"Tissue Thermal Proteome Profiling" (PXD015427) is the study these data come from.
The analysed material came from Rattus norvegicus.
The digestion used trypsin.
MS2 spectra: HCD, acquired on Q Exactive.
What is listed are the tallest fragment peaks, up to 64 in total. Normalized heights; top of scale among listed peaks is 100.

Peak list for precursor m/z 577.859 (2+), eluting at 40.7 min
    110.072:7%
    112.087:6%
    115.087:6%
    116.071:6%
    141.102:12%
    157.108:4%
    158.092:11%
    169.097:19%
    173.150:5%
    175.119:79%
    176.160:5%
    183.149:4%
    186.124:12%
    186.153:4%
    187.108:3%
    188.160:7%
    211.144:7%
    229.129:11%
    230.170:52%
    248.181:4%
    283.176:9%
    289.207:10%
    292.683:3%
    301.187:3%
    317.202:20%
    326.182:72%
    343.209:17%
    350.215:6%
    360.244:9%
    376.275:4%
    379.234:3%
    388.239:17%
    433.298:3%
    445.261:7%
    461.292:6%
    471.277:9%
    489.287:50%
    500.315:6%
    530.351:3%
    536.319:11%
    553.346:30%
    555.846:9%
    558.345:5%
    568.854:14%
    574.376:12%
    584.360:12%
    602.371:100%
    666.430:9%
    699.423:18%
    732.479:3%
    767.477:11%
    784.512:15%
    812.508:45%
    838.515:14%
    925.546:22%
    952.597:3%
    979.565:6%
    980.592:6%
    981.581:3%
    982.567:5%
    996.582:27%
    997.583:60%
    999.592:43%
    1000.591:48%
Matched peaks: y1 +R at 175.119, y3 +PA at 343.209, y5 +PL at 553.346, y6 +L at 666.430, y7 +T at 767.477, y8 +A at 838.515, b1 +[+229.1629]-S at 317.202, b2 +A at 388.239, b3 +T at 489.287, b4 +L at 602.371, b5 +P at 699.423, b6 +L at 812.508, b8 +PA at 980.592, y1-H2O at 157.108, y1-NH3 at 158.092, y2-NH3 at 229.129, y3-NH3 at 326.182, y5-NH3 at 536.319, b3-H2O at 471.277, b4-H2O at 584.360, a1 at 289.207, a2 at 360.244, a3 at 461.292, a4 at 574.376, a6 at 784.512, a8 at 952.597, precursor-H2O(2+) at 568.854, internal-PA-CO at 141.102, internal-PA at 169.097, internal-LP-CO at 183.149, internal-LP at 211.144, internal-PLPA at 379.234, imm. R-NH3 at 112.087, tag ion at 230.170
Best candidate: [+229.1629]-SATLPLPAR
ID confidence: firm
Modified residues: a TMT 6/10/11-plex tag on the N-terminus; Explained intensity: 68%; Backbone bonds with an ion: 7 of 8; Observed mass: 1153.703 Da; Residues the ladder does not order: P7-A8